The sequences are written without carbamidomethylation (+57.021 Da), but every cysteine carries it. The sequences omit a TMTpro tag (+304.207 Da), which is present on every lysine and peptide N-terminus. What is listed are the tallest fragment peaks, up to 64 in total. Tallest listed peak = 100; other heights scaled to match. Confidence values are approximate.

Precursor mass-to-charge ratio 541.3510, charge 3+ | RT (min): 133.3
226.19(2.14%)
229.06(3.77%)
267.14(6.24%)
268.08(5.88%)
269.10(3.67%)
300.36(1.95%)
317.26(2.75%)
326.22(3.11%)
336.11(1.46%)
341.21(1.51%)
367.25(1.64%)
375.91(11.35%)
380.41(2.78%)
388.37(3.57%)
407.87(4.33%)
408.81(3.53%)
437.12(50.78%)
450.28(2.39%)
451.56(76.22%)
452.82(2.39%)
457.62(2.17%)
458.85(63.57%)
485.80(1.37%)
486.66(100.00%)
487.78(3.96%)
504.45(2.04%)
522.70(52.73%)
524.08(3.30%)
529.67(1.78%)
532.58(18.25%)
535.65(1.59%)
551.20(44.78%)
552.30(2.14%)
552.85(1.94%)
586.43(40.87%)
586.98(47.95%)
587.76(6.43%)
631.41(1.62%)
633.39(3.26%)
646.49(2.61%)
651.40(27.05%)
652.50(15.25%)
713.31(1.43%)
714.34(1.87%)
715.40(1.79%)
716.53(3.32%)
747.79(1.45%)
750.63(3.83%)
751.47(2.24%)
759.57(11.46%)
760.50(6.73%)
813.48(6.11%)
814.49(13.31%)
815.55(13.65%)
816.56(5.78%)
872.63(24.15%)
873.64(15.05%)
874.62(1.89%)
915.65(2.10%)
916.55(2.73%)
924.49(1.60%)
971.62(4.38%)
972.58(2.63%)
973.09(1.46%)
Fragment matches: {"451.56": "y1", "522.70": "y2", "651.40": "y3", "750.63": "y4", "375.91": "y4++", "646.49": "b3", "759.57": "b4", "380.41": "b4++", "872.63": "b5", "437.12": "b5++", "971.62": "b6", "486.66": "b6++", "551.20": "b7++", "586.43": "b8++", "504.45": "y2-H2O", "633.39": "y3-H2O", "652.50": "y3 M+1", "751.47": "y4 M+1", "760.50": "b4 M+1", "873.64": "b5 M+1", "972.58": "b6 M+1"}
Candidate: LLDLLVEAK, 0.99
PTMs: only the fixed ones
Precursor mass error: +0.0 ppm
Share of listed intensity explained: 65%
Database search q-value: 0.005

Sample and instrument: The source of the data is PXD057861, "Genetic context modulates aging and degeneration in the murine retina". Source organism: Mus musculus. Recorded for this sample: material: retina; mixed conditions: nine mouse strains at 4, 12 and 18 months, both sexes, plus pooled carrier channel. Protein cleavage by trypsin. Setup: Orbitrap Eclipse, CID. Fragments were measured at unit resolution, so match them within 0.5 m/z.